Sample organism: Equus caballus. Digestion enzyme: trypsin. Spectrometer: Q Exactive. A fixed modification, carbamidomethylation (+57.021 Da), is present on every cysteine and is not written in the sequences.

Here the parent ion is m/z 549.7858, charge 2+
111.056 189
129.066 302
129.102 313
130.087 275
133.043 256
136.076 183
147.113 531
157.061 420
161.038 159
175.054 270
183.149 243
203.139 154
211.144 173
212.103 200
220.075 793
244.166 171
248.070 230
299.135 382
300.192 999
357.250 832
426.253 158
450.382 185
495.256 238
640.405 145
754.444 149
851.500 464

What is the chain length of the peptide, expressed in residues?
10 residues long.

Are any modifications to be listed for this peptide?
No.

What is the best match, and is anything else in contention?
CSPNSPVPIK
Match confidence: 99%

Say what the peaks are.
129.102 = y1-H2O, 130.087 = y1-NH3, 133.043 = a1, 147.113 = y1, 183.149 = int. PI-CO, 211.144 = int. PI, 212.103 = int. PN, 220.075 = a2, 248.070 = b2, 299.135 = int. SPN, 357.250 = y3, 426.253 = y8^2, 495.256 = int. PNSPV, 640.405 = y6, 754.444 = y7, 851.500 = y8

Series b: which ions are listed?
b2.

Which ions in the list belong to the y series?
y1, y3, y6, y7 and y8.